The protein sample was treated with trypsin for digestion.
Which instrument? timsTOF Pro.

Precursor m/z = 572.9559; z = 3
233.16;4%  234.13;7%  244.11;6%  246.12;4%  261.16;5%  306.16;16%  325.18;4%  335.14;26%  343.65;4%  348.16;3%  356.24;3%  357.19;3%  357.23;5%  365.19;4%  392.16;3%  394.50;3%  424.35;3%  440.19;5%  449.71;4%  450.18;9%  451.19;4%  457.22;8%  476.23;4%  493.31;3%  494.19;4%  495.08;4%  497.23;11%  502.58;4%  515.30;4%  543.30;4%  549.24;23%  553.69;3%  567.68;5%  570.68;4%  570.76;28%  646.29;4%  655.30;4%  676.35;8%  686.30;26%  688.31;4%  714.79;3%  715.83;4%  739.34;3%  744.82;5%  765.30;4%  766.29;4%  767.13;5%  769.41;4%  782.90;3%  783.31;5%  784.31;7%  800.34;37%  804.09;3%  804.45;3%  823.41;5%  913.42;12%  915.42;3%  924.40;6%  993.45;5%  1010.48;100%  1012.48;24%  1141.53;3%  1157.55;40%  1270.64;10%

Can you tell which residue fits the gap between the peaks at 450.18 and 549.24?
The residue matching the gap of 99.06 is valine (V), residue mass 99.07.

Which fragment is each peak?
mz,ion
233.16,FL-CO internal
261.16,FL internal
306.16,a2
325.18,PIN internal
335.14,y2
343.65,y5^2
365.19,INH internal
392.16,y6-NH3^2
450.18,y3
457.22,y7^2
497.23,y8-NH3^2
549.24,y4
570.76,y9-NH3^2
686.30,y5
783.31,y6-NH3
800.34,y6
804.45,b6
913.42,y7
993.45,y8-NH3
1010.48,y8
1157.55,y9
1270.64,y10

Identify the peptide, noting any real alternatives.
WFLIFPINHVDC[Carbamidomethyl]R
Certainty: almost certain
Alternative assignments: none in contention

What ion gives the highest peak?
m/z 1010.48 represents y8, namely the last 8 residues (PINHVDCR), charge 1+.